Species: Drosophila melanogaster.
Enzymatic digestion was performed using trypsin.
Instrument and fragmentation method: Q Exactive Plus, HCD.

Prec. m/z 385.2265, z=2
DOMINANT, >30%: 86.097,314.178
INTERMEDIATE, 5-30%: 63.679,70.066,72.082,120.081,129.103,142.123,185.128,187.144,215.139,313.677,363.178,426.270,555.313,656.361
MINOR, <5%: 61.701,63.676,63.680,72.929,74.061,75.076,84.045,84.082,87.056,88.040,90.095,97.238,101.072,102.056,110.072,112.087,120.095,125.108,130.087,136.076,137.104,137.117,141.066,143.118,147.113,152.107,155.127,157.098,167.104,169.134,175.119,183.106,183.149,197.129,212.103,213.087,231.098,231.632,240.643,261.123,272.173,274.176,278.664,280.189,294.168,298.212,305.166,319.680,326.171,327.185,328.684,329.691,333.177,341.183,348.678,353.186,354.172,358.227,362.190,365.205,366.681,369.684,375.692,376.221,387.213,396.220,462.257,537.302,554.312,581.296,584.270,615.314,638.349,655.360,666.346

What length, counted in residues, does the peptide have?
The peptide is 7 residues long.

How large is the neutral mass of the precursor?
With 1.00728 as the proton mass, (m/z − 1.00728) × 2 = 768.438 Da.

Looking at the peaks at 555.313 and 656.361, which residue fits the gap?
The residue mass of threonine (T) is 101.048, which matches the gap of 101.048.

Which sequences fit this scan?
#1 ITEAGLR[Label:13C(6)15N(4)] 98%

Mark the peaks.
  74.06 Imm-T
  84.05 Imm-E-H2O
  86.10 Imm-L/I
  102.06 Imm-E
  185.13 y1
  187.14 a2
  197.13 b2-H2O
  213.09 int(TE-H2O)
  215.14 b2
  231.10 int(TE)
  298.21 y2
  319.68 y6-H2O^2
  326.17 b3-H2O
  328.68 y6^2
  376.22 precursor-H2O^2
  426.27 y4
  537.30 y5-H2O
  555.31 y5
  638.35 y6-H2O
  656.36 y6

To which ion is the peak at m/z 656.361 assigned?
The peak at m/z 656.361 is the ion y6, which here means the last 6 residues (TEAGLR), charge 1+.